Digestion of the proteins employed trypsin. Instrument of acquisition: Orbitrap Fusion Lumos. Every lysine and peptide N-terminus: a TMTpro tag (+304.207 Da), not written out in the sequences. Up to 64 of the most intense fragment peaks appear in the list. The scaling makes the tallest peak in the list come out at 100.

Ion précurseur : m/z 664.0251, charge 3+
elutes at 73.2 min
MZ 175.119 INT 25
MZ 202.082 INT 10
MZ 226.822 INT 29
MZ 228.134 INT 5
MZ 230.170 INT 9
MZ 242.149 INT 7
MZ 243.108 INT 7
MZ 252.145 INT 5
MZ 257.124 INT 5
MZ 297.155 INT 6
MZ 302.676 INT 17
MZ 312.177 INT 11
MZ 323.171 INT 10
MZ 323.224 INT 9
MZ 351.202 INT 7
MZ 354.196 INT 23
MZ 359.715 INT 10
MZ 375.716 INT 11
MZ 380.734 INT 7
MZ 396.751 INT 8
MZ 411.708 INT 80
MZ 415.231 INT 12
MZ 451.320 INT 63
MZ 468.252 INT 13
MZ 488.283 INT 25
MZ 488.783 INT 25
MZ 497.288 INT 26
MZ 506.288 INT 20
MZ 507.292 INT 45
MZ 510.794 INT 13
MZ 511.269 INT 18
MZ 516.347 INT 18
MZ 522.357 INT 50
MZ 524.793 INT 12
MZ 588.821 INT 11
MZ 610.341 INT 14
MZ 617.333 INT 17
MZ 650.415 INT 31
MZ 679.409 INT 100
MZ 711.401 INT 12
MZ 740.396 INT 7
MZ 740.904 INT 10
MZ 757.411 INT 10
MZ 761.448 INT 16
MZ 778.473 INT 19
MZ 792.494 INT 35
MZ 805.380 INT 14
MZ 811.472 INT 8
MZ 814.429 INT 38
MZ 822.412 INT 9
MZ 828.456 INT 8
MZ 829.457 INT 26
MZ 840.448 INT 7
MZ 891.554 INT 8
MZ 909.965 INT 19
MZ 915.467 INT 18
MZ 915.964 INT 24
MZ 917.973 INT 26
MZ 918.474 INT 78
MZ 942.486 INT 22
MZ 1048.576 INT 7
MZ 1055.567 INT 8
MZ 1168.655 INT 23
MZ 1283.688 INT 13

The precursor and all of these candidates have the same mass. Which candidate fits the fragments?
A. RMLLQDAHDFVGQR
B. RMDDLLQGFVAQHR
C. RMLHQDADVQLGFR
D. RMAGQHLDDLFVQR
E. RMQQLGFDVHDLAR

B, which is RMDDLLQGFVAQHR.

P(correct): 0.99
Fragment annotation:
- y1, 175.119
- y2, 312.177
- b3^2, 354.196
- b4^2, 411.708
- b5^2, 468.252
- y4, 511.269
- b6^2, 524.793
- b7^2, 588.821
- y5, 610.341
- b8^2, 617.333
- b10^2, 740.396
- b10^2+i, 740.904
- y6, 757.411
- b4-NH3, 805.380
- y7, 814.429
- b4, 822.412
- b5-NH3, 918.474
- y8, 942.486
- b6, 1048.576
- y9, 1055.567
- y10, 1168.655
- y11, 1283.688